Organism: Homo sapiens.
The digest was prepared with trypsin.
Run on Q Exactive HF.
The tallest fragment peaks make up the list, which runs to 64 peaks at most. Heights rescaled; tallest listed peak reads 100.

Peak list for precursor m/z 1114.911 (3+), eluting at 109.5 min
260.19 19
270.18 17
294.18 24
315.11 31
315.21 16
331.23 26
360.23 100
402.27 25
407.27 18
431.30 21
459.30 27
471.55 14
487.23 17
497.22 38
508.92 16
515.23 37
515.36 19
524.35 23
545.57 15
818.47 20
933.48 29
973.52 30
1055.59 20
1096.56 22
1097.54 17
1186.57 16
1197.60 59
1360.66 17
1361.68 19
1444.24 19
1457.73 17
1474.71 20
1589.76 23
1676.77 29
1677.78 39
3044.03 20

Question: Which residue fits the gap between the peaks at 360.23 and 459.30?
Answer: The observed gap, 99.07, agrees with the residue mass of valine (V), 99.07.

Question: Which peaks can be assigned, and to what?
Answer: 360.23 (b3) | 1197.60 (y11) | 1677.78 (y16 isotope) | 515.23 (internal PGC[Carbamidomethyl]SI) | 315.11 (internal PGC[Carbamidomethyl]) | 973.52 (b9) | 933.48 (y9) | 1676.77 (y16) | 459.30 (b4) | 331.23 (y3) | 402.27 (y4) | 524.35 (internal PLTIV) | 1096.56 (y10) | 431.30 (a4) | 818.47 (y8) | 1474.71 (y14) | 260.19 (y2) | 515.36 (y5) | 1360.66 (y12) | 270.18 (internal VK[Acetyl])

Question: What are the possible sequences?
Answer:
#1 IVFVPGC[Carbamidomethyl]SIPLTIVK[Acetyl]SDGGYTYDTSDLAAIK, firm, 99%